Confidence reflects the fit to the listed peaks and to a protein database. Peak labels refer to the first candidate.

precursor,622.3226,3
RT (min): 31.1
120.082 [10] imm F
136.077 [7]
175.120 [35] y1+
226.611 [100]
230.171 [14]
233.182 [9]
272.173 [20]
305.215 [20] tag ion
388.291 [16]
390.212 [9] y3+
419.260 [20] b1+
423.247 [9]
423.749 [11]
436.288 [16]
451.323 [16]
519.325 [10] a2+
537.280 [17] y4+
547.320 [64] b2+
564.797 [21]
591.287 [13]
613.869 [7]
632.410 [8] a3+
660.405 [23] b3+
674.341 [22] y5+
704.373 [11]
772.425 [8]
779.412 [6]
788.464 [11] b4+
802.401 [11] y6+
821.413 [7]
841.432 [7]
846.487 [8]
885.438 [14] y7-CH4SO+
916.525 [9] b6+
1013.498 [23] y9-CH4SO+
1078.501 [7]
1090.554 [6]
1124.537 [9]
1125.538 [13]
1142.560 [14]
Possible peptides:
1) [+304.2071]-NQLQGAM[+15.9949]QHFSQR - high, 99%
Modified residues: a TMTpro tag on the N-terminus and oxidation on M7; Monoisotopic mass: 1863.9335 Da; Mass error: +6.7 ppm; Residues whose order the peaks leave open: G5-A6, S11-Q12

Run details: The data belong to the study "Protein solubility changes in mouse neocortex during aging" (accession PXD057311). Source organism: Mus musculus. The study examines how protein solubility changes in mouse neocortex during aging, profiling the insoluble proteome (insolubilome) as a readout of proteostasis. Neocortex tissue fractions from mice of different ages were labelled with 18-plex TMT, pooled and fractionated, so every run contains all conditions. Recorded for this sample: run type: fraction series; material: neocortex; fraction: basic pH fraction 64. The protease here was trypsin. Run on Orbitrap Exploris 480, fragmented with HCD.